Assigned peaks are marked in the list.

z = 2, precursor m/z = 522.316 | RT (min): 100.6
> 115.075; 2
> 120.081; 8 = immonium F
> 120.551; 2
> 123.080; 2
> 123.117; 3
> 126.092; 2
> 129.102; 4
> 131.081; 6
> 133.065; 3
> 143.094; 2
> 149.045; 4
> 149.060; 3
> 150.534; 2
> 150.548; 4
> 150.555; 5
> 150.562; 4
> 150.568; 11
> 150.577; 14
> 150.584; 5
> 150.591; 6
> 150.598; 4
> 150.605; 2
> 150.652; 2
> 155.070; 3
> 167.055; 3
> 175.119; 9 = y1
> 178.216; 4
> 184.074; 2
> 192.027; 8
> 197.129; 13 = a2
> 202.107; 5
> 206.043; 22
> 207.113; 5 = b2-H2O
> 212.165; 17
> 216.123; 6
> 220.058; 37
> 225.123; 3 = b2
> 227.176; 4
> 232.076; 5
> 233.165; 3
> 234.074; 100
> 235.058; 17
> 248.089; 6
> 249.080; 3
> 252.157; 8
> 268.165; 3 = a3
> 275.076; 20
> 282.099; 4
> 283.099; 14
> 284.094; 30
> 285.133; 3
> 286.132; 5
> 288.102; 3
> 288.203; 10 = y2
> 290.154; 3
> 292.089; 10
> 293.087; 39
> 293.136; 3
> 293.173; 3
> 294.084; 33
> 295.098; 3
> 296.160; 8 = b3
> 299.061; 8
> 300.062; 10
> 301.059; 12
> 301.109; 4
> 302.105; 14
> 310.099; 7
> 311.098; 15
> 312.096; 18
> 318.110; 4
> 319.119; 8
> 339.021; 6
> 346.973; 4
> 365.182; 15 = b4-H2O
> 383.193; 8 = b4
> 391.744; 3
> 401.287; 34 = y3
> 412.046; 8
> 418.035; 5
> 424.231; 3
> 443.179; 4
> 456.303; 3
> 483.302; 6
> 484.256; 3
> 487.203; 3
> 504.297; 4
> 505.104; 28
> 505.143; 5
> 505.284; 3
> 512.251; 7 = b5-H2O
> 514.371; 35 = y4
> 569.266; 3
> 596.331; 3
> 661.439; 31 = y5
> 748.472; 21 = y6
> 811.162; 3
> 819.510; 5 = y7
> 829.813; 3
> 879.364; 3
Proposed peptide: (pyro)-QIASFILLR (99%)
Formula: C50H82N12O12
Theoretical neutral mass: 1042.6175 Da
Explained intensity: 23%
Cleavages seen: 7 of 8
Species: Homo sapiens
Stretches of unproven order: Q1-I2

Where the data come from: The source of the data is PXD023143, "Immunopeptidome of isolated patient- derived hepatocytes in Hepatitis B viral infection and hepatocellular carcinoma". Species of origin: Homo sapiens. Sample conditions: extract: HLA-I bound peptides (immunoprecipitation). Prep note: protease digestion skipped. Precursors were fragmented using HCD; instrument: Orbitrap Fusion Lumos.